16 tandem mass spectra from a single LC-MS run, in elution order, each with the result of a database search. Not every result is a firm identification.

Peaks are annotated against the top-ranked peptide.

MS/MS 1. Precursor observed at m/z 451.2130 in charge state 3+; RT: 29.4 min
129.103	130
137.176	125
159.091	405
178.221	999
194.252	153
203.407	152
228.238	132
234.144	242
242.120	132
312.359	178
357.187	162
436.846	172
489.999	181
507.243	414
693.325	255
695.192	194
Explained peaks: 234.144: y2; 507.243: y5; 693.325: y6; 357.187: b3; 129.103: y1-H2O; 159.091: imm. W
Likeliest peptide: GGK[GG]NSTWSGESK
Estimated probability: 0.90
Formula: C55H86N18O22
Monoisotopic mass: 1350.6164 Da
Order taken from the database: G1-K3, N4-T6, S8-E10, S11-K12

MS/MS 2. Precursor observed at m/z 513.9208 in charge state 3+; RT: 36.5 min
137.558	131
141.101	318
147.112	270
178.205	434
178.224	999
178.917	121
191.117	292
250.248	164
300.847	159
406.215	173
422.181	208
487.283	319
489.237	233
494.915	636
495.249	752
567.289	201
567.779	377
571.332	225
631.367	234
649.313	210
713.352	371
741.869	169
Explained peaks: 147.112: y1; 631.367: y5; 567.779: y9^2; 649.313: y10^2; 406.215: b2
Likeliest peptide: K[GG]YMEENDQLKK
Estimated probability: 0.90
Formula: C65H106N18O23S
Monoisotopic mass: 1538.7399 Da
Order taken from the database: M3-N6, D7-K10

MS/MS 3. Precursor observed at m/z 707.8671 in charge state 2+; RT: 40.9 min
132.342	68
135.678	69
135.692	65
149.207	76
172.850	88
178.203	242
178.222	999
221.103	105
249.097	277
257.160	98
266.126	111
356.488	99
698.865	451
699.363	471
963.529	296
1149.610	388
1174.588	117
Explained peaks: 963.529: y7; 1149.610: y8; 266.126: b2; 257.160: y2-H2O; 249.097: b2-NH3; 698.865: precursor-H2O^2; 699.363: precursor-NH3^2
Likeliest peptide: QHWTMTK[GG]IQK
Estimated probability: 0.55

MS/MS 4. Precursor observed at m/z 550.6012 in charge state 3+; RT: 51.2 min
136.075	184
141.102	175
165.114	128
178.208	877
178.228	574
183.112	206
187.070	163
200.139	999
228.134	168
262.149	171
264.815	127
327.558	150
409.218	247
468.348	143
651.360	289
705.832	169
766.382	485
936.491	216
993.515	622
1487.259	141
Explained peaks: 262.149: y2; 409.218: y3; 651.360: y4; 766.382: y5; 936.491: y7; 993.515: y8; 228.134: b2; 200.139: a2; 187.070: internal GE
Likeliest peptide: NIGENEGGIDK[GG]FSR
Estimated probability: 0.99
Formula: C68H108N22O26
Monoisotopic mass: 1648.7805 Da
Order taken from the database: N1-I2, G3-E6, G8-I9, S13-R14

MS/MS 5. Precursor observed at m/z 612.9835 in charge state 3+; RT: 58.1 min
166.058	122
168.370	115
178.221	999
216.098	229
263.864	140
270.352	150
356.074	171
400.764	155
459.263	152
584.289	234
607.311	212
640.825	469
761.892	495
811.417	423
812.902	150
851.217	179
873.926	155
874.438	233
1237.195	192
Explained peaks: 584.289: y9^2; 640.825: y10^2; 761.892: y11^2; 811.417: y12^2; 216.098: b2; 607.311: precursor-NH3^3
Likeliest peptide: TNVK[GG]LWGIDRDSYR
Estimated probability: 0.90
Formula: C80H125N25O25
Monoisotopic mass: 1835.9278 Da
Order taken from the database: T1-N2, W6-R14

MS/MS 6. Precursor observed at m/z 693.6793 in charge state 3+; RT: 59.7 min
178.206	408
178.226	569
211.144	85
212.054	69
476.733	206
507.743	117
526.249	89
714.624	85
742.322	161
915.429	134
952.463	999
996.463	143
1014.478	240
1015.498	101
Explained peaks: 526.249: y4; 742.322: y6; 952.463: y8; 476.733: y8^2; 915.429: b7; 1014.478: b8; 507.743: b8^2; 996.463: b8-H2O; 211.144: internal IP
Likeliest peptide: ENTK[GG]EQAVIPLTDSEYK
Estimated probability: 0.90
Formula: C89H143N23O34
Monoisotopic mass: 2078.0168 Da
Order taken from the database: E1-A7, P10-L11, T12-D13, S14-K17

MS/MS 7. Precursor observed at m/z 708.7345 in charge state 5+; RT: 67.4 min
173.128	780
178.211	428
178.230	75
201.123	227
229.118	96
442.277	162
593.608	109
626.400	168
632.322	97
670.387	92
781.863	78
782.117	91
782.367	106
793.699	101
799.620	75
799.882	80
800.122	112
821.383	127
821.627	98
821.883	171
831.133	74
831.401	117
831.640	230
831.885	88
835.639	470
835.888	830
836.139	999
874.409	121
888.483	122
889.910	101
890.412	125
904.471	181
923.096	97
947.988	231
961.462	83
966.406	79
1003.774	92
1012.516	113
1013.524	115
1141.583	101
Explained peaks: 888.483: y9; 821.383: y17^2; 889.910: y18^2; 593.608: y18^3; 923.096: y25^3; 201.123: b2; 831.885: b14^2; 173.128: a2; 821.883: y17^2+i; 890.412: y18^2+i
Likeliest peptide: SLGSADELFK[GG]HYEAVHDAGNDSGHGGESNLALK
Estimated probability: 0.60

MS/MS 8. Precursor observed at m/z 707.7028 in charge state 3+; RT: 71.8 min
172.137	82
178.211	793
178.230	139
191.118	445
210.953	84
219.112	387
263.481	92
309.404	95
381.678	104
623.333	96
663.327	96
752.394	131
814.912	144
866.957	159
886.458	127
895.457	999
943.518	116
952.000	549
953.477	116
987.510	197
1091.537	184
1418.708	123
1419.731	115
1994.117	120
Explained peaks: 752.394: y5; 1418.708: y11; 866.957: y14^2; 895.457: y15^2; 952.000: y16^2; 987.510: y17^2; 219.112: b2; 814.912: y13-NH3^2; 886.458: y15-H2O^2; 191.118: a2
Likeliest peptide: FAIGSQVSEHSIIK[GG]DFTK
Estimated probability: 0.70
Other contenders: FAIGSQVSEHSIIKDFTK[GG] (prob. 0.20)
Positional isomers that this scan does not fully resolve.

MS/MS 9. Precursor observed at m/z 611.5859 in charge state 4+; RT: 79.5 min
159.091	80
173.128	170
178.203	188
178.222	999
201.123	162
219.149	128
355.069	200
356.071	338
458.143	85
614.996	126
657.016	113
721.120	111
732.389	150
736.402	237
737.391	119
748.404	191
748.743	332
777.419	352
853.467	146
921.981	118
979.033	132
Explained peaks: 736.402: y5; 732.389: y12^2; 853.467: y14^2; 921.981: y15^2; 614.996: y15^3; 748.404: y19^3; 777.419: y20^3; 201.123: b2; 173.128: a2; 748.743: y19^3+i
Likeliest peptide: LSSSIIHEIDSILGNKPYSK[GG]K
Estimated probability: 0.75
Other contenders: LSSSIIHEIDSILGNKPYSKK[GG] (prob. 0.10)
Positional isomers that this scan does not fully resolve.

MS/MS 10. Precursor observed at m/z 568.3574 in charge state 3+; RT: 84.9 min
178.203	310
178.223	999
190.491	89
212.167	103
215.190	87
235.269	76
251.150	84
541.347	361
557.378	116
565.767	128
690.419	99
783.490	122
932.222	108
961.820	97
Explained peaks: 541.347: y5; 783.490: y6; 690.419: y12^2
Likeliest peptide: LPLSPSLLVK[GG]GIVPR
Estimated probability: 0.60

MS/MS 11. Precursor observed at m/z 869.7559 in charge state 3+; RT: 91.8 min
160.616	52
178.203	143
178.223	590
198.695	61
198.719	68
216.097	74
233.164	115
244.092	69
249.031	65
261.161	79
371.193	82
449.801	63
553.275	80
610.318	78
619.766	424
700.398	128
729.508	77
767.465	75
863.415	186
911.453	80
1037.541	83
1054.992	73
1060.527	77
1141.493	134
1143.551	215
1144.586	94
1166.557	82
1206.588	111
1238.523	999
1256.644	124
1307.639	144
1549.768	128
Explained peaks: 1238.523: y10; 619.766: y10^2; 244.092: b2; 610.318: b6; 1143.551: b10; 1256.644: b11; 216.097: a2; 371.193: internal IQE
Likeliest peptide: NEGPLVYIQEIIPGGDC[Carbamidomethyl]YK[GG]DGR
Estimated probability: 0.60

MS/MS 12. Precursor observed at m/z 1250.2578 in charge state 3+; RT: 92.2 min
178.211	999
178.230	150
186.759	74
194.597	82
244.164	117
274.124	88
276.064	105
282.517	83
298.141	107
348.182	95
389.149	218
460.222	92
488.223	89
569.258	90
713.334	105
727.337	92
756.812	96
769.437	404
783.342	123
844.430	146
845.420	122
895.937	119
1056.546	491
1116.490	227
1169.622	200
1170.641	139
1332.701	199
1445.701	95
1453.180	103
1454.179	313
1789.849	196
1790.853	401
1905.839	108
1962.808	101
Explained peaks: 244.164: y2; 769.437: y5; 1056.546: y8; 1169.622: y9; 1332.701: y10; 1789.849: y14; 1453.180: y24^2; 274.124: b2; 389.149: b3; 488.223: b4; 844.430: b8; 713.334: b7-H2O; 460.222: a4; 298.141: internal PEA; 569.258: internal PLDEN; 1790.853: y14+i
Likeliest peptide: IC[Carbamidomethyl]DVGVSLPLDENMTVTDPEAC[Carbamidomethyl]YIGTEPWK[GG]PK
Estimated probability: 0.90
Formula: C163H254N40O55S3
Monoisotopic mass: 3747.7470 Da
Order taken from the database: I1-C2, G5-L8, P9-D18, P19-C22, G25-E27, P28-K30, P31-K32

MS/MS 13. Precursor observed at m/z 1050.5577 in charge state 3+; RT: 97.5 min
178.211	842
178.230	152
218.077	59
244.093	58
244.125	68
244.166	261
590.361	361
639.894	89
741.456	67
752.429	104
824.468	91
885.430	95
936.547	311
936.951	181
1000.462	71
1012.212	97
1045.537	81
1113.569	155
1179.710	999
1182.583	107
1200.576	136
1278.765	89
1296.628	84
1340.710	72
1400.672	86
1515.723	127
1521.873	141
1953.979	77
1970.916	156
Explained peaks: 244.166: y2; 741.456: y7; 1179.710: y10; 590.361: y10^2; 1278.765: y11; 639.894: y11^2; 1521.873: y13; 1012.212: y27^3; 244.125: b2; 885.430: b8; 1000.462: b9; 1200.576: b11; 1400.672: b13; 1515.723: b14; 752.429: y13-H2O^2; 1182.583: b11-H2O; 1296.628: b12-NH3; 244.093: internal NE
Likeliest peptide: DKLDGNELDLSLSDLNEVPVK[GG]ELAALPK
Estimated probability: 0.90
Formula: C137H229N35O49
Monoisotopic mass: 3148.6503 Da
Order taken from the database: L3-L8, L10-S11, L12-S13, N16-E17, P19-K21, E22-L26, P27-K28

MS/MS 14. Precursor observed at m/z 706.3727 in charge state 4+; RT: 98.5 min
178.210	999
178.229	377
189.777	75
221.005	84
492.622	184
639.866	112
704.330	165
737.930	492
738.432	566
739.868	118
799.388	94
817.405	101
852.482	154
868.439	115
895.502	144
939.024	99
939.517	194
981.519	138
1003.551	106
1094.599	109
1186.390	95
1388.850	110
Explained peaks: 868.439: y6; 981.519: y7; 1094.599: y8; 639.866: y10^2; 737.930: y12^2; 895.502: y15^2; 939.024: y16^2; 1003.551: y17^2; 704.330: b6; 817.405: b7; 799.388: b7-H2O; 738.432: y12^2+i
Likeliest peptide: QAFLDELESSDLPVALLLAQHK[GG]DR
Estimated probability: 0.90
Formula: C124H200N34O41
Monoisotopic mass: 2821.4610 Da
Order taken from the database: Q1-E6, S10-L12, P13-V14, A15-L16, A19-R24

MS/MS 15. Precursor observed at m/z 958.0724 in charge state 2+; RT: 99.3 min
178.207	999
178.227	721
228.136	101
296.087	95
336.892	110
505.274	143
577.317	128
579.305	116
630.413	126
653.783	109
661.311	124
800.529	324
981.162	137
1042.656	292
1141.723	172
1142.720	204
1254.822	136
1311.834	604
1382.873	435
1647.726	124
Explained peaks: 630.413: y6; 800.529: y8; 1042.656: y9; 1141.723: y10; 1254.822: y11; 1311.834: y12; 1382.873: y13; 228.136: internal GLG; 1142.720: y10+i
Likeliest peptide: GAAYGLAGLVK[GG]GLGILSLK
Estimated probability: 0.90
Formula: C88H151N23O24
Monoisotopic mass: 1914.1302 Da
Order taken from the database: G1-L6, G12-L13, G14-K19

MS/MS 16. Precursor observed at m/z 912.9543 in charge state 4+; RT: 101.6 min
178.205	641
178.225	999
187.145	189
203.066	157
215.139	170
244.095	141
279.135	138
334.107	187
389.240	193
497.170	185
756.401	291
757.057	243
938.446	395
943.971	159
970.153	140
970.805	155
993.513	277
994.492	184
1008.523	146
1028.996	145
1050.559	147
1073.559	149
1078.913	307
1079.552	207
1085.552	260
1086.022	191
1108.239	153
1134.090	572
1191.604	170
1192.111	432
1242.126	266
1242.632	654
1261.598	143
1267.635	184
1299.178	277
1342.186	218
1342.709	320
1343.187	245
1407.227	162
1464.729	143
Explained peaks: 1261.598: y11; 943.971: y15^2; 993.513: y16^2; 1085.552: y18^2; 1134.090: y19^2; 756.401: y19^3; 1191.604: y20^2; 1242.126: y21^2; 1342.186: y23^2; 203.066: b2; 334.107: b3; 497.170: b4; 994.492: b17-NH3^2; 1192.111: y20^2+i; 1242.632: y21^2+i
Likeliest peptide: SDMYILNESLTDPAIVK[GG]VFHGADSDIEWLQK
Estimated probability: 0.65
Other contenders: SDMYILNESLTDPAIVKVFHGADSDIEWLQK[GG] (prob. 0.25)
Positional isomers that this scan does not fully resolve.

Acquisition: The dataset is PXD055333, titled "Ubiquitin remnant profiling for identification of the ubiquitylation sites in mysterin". Origin (species): Homo sapiens. Proteins were digested with trypsin. Mass spectrometer Orbitrap Fusion Lumos, fragmentation HCD.